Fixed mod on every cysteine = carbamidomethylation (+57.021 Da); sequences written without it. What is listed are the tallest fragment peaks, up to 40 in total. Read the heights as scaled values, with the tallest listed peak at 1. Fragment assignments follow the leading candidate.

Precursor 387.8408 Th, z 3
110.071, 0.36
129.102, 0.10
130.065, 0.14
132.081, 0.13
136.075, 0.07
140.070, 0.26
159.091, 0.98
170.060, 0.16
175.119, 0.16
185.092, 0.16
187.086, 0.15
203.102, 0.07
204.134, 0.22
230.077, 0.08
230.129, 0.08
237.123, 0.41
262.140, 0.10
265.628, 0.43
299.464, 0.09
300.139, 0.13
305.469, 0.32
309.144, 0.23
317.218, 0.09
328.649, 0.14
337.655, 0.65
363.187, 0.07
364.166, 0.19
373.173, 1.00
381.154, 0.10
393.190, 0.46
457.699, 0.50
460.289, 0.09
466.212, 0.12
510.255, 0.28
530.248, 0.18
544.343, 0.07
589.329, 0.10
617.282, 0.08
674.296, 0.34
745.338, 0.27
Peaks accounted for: 175.119 (y1 +R), 393.190 (y3 +SM), 530.248 (y4 +H), 265.628 (y4++), 617.282 (y5 +S), 309.144 (y5++), 674.296 (y6 +G), 337.655 (y6++), 745.338 (y7 +A), 373.173 (y7++), 466.212 (y8++ +W), 300.139 (y5-H2O++), 328.649 (y6-H2O++), 364.166 (y7-H2O++), 457.699 (y8-NH3++), 203.102 (a2), 110.071 (imm H), 159.091 (imm W)
Candidates:
* Q[Deamidated]TWAGSHSMR, probability 99%
PTMs: deamidation on Q1
Calculated mass: 1160.5033 Da
Mass error: -2.3 ppm
From protein: HLA class I histocompatibility antigen, A alpha chain (HLA-A, P04439)
Protein positions: 21-30
Protein's organism: Homo sapiens
Order not shown by the fragments: Q1-T2, S8-M9

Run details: Sample source (organism): Homo sapiens. Fragmentation was carried out by HCD.